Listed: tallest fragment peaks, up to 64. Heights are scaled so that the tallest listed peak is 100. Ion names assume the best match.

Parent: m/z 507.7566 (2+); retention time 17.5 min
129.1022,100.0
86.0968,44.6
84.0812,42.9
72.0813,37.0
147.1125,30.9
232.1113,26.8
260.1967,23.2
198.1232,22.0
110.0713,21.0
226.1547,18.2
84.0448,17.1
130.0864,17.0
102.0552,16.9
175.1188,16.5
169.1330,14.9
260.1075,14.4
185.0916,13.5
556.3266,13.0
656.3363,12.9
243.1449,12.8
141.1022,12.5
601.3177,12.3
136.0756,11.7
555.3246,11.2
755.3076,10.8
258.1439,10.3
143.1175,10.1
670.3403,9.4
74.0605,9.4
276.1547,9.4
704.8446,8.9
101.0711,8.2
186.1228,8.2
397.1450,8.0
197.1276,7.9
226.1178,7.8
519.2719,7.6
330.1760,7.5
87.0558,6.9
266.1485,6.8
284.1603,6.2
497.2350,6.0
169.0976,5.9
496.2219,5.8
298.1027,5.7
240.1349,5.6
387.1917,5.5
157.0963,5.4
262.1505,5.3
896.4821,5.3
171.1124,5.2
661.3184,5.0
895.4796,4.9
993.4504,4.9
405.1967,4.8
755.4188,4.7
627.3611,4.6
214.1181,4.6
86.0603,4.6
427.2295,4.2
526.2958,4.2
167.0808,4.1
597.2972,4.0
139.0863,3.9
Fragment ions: y1 +K = 147.1125, y2 +L = 260.1967, y5 +GSD = 519.2719, y6 +H = 656.3363, y7 +V = 755.4188, b2 +C(cam)V = 260.1075, b7 = 755.3076, y1-H2O = 129.1022, y1-NH3 = 130.0864, a2 = 232.1113, int. HGSD = 397.1450, imm. V = 72.0813, imm. K-NH3 = 84.0812, imm. L/I = 86.0968, imm. H = 110.0713
Best match: C(cam)VVHGSDLK (99%)
Precursor mass error: +2.2 ppm; Intensity explained: 49%; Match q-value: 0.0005; Observed mass: 1013.499 Da; Residues whose order the peaks leave open: C1-V2, G5-D7

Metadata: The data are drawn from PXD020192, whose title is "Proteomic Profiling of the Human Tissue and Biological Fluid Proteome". The sample was sourced from Homo sapiens. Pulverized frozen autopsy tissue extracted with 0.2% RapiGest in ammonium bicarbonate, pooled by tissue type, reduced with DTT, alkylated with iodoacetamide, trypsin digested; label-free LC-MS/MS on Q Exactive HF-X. The sample: material: frontal cortex; clinical group: normal. Protease used: trypsin. MS/MS fragmentation: HCD.